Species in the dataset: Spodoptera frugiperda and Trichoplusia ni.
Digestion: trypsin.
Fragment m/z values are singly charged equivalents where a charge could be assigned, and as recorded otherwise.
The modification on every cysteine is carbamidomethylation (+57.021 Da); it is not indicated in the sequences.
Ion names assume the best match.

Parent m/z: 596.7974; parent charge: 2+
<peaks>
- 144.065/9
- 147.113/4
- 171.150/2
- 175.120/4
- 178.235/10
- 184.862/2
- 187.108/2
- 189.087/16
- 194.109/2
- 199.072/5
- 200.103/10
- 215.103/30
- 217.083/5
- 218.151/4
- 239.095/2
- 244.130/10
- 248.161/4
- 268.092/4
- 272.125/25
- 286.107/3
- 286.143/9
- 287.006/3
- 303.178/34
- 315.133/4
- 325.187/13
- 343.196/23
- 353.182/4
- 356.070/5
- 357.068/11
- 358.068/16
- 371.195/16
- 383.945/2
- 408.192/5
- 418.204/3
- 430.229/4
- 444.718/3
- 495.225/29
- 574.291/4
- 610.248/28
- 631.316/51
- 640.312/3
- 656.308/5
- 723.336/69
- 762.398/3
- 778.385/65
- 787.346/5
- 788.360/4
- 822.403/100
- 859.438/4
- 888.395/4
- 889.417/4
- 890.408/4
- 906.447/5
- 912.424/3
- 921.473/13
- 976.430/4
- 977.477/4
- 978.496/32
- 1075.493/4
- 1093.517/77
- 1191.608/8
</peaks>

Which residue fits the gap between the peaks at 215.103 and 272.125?
The step is 57.022; glycine (G) has residue mass 57.021 and matches it.

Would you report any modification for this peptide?
Yes. Reportable: deamidation on N2.

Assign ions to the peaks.
147.113 [y1], 187.108 [a2], 215.103 [b2], 244.130 [a3], 248.161 [y2], 272.125 [b3], 343.196 [a4], 353.182 [b4-H2O], 371.195 [b4], 408.192 [y3], 495.225 [y4], 610.248 [y5], 723.336 [y6], 822.403 [y7], 921.473 [y8], 978.496 [y9], 1093.517 [y10]

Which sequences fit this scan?
VN(+0.98)GVVLDSCTK
Reliability: confident

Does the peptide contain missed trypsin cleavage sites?
The peptide contains none.

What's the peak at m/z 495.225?
Identity of m/z 495.225: y4 - the last 4 residues (SCTK), charge 1+.